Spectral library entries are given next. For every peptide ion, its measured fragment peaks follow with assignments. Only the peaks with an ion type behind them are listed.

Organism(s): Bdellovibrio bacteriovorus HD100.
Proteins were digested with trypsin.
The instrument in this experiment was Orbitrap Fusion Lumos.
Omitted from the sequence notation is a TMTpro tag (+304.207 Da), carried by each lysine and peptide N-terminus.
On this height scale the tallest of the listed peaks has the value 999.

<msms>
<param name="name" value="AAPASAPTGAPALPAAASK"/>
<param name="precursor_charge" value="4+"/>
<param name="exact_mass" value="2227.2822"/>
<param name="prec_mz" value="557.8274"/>
<mz>141.1018 169.0966 238.1179 240.1336 256.1285 282.1804 305.2149 311.1702 327.1654 376.2509 398.2025 424.7612 447.2875 451.3189 495.2547 538.3506 609.3899 615.3771 680.4253 684.3984 702.4089 745.4522 751.4614 755.4353 773.4456 848.5151 1099.6049</mz>
<intensity>160 394 300 268 121 123 67 74 258 282 65 241 999 444 200 850 487 325 330 416 402 102 161 192 742 416 76</intensity>
<annotation>"internal AP-CO" "internal AP" "internal PAS-H2O" "internal APA" "internal PAS" "internal PAL" "intact tag" "internal PAAA" "internal APAS" "b1" "internal PAAAS" "y6²⁺" "b2" "y1" "internal PTGAPA" "y2" "y3" "b4" "y4" "b5-H2O" "b5" "a6" "y5" "b6-H2O" "b6" "y6" "b10"</annotation>
</msms>
Confidence in the match: near certain, 99%

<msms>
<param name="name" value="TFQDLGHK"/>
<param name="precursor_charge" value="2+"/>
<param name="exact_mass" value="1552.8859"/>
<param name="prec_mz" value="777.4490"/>
<mz>305.2157 406.2616 451.3206 588.3807 645.4018 681.3868 758.4866 796.4150 909.5038 966.5217 1103.5812 1148.6526</mz>
<intensity>176 415 733 427 469 196 644 999 402 320 516 235</intensity>
<annotation>"intact tag" "b1" "y1" "y2" "y3" "b3" "y4" "b4" "b5" "b6" "b7" "y7"</annotation>
</msms>
Confidence in the match: near certain, 99%

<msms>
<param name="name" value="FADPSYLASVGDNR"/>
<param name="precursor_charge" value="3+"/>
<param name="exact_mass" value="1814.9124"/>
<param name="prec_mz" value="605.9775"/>
<mz>136.0754 272.1352 289.1613 305.2140 452.2818 461.2090 523.3192 560.2764 638.3455 647.3093 718.3466 804.4196 822.4304 831.4315 957.5017 985.4936 994.4963</mz>
<intensity>789 82 535 82 166 325 161 145 999 564 631 888 547 254 87 275 81</intensity>
<annotation>"immonium Y" "y2-NH3" "y2" "intact tag" "b1" "y4" "b2" "y5" "b3" "y6" "y7" "b5-H2O" "b5" "y8" "a6" "b6" "y9"</annotation>
</msms>
Confidence in the match: near certain, 99%

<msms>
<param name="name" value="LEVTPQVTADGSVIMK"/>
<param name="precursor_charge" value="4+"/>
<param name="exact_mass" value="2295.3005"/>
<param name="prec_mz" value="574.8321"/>
<mz>226.1184 325.1869 418.2987 451.3188 547.3422 582.3603 646.4083 695.4454 729.4432 747.4589 972.5723 1071.6371</mz>
<intensity>319 145 142 999 398 832 352 302 93 737 154 108</intensity>
<annotation>"internal PQ" "internal PQV" "b1" "y1" "b2" "y2" "b3" "y3" "b4-H2O" "b4" "b6" "b7"</annotation>
</msms>
Confidence in the match: near certain, 99%

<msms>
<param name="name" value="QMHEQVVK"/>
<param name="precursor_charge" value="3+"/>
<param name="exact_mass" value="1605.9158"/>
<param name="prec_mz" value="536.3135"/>
<mz>110.0712 305.2140 351.1895 415.7108 433.2728 451.3196 479.7400 529.2743 550.3881 564.3132 649.4561 673.3763 701.3721 760.4897 777.5140 830.4147 906.5576 958.4758</mz>
<intensity>474 99 735 912 606 780 999 133 822 897 298 129 253 115 155 147 95 76</intensity>
<annotation>"immonium H" "intact tag" "b3²⁺" "b4²⁺" "b1" "y1" "b5²⁺" "b6²⁺" "y2" "b2" "y3" "a3" "b3" "y4-NH3" "y4" "b4" "y5" "b5"</annotation>
</msms>
Confidence in the match: near certain, 99%